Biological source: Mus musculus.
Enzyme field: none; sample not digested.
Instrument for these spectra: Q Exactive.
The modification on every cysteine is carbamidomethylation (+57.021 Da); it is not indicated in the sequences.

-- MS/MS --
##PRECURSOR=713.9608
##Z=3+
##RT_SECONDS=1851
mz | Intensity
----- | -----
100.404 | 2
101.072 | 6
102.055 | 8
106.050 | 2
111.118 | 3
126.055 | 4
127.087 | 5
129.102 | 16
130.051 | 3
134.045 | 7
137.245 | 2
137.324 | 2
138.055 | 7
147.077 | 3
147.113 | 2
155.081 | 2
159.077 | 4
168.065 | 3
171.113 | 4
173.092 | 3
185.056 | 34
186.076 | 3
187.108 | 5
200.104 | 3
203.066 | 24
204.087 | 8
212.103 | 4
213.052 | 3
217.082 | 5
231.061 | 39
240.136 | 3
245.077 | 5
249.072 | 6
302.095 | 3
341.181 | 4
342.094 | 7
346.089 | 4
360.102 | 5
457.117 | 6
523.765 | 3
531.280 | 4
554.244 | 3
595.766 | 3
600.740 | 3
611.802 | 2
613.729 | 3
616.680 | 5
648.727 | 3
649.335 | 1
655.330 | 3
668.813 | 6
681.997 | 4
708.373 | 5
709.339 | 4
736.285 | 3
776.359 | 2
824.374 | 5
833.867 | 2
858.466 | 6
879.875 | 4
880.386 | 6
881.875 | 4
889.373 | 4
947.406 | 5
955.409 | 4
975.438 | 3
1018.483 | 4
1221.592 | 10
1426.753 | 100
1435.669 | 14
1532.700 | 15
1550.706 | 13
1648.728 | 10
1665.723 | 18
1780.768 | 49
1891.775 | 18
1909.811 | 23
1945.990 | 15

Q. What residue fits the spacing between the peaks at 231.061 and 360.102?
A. The gap amounts to 129.041; the matching residue is glutamate (E) at residue mass 129.043.

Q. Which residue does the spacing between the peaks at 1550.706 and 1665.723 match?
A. The interval measures 115.017 and matches aspartate (D), residue mass 115.027.

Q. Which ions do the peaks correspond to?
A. imm Q = 101.072 | imm E = 102.055 | y(1) = 134.045 | a(2) = 203.066 | b(2)-H2O = 213.052 | internal-DT = 217.082 | b(2) = 231.061 | internal-DE = 245.077 | y(2) = 249.072 | b(3)-H2O = 342.094 | internal-DDD = 346.089 | b(3) = 360.102 | b(4)-H2O = 457.117 | y(11)^2 = 668.813 | y(12)-H2O^2 = 709.339 | y(6) = 736.285 | y(14)-H2O^2 = 824.374 | b(15)^2 = 881.875 | y(16)^2 = 955.409 | y(8)-NH3 = 975.438 | y(10) = 1221.592 | y(12) = 1435.669 | y(13) = 1550.706 | y(14)-NH3 = 1648.728 | y(14) = 1665.723 | y(15) = 1780.768 | b(16) = 1891.775 | y(16) = 1909.811

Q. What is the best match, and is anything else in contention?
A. DDEDDDVDTKKQKTEEDD
ID confidence: confident

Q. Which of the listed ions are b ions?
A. b2, b3, b15 and b16.